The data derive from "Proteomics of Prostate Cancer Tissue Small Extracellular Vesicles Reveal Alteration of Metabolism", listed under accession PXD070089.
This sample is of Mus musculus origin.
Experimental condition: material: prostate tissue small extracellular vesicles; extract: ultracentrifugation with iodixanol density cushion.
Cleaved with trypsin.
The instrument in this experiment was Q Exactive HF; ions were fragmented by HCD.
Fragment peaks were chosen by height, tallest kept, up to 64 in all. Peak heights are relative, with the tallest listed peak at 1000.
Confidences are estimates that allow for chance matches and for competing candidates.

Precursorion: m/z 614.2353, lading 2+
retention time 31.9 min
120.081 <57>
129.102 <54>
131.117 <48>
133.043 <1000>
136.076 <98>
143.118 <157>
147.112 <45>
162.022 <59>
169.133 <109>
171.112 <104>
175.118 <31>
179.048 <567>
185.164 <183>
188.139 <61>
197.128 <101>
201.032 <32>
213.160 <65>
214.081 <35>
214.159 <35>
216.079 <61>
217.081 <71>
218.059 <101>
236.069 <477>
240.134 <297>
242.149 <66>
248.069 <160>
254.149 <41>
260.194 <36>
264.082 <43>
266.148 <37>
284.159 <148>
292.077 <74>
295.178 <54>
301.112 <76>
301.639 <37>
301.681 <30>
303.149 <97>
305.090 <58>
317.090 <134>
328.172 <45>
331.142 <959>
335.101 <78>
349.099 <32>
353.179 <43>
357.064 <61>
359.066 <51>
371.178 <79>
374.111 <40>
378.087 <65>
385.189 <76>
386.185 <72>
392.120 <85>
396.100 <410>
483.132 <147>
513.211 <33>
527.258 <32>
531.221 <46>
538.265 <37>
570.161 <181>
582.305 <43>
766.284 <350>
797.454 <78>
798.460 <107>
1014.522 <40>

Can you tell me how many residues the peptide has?
It contains 11 residues.

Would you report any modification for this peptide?
The answer is yes: carbamidomethylation on C3, carbamidomethylation on C9 and carbamidomethylation on C11.

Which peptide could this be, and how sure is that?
{"GLC[Carbamidomethyl]MPVSSC[Carbamidomethyl]GC[Carbamidomethyl]": "99%"}

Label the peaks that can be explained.
133.04,C(cam) immonium
143.12,a2
169.13,PV-CO internal
171.11,b2
179.05,y1
197.13,PV internal
218.06,y2-H2O
236.07,y2
248.07,SC[Carbamidomethyl] internal
264.08,C[Carbamidomethyl]M-CO internal
266.15,PVS-H2O internal
284.16,PVS internal
292.08,C[Carbamidomethyl]M internal
303.15,a3
305.09,SC[Carbamidomethyl]G internal
317.09,SSC[Carbamidomethyl]-H2O internal
331.14,b3
335.10,SSC[Carbamidomethyl] internal
378.09,y3-H2O
392.12,SSC[Carbamidomethyl]G internal
396.10,y3
483.13,y4
531.22,PVSSC[Carbamidomethyl] internal
570.16,y5
766.28,y7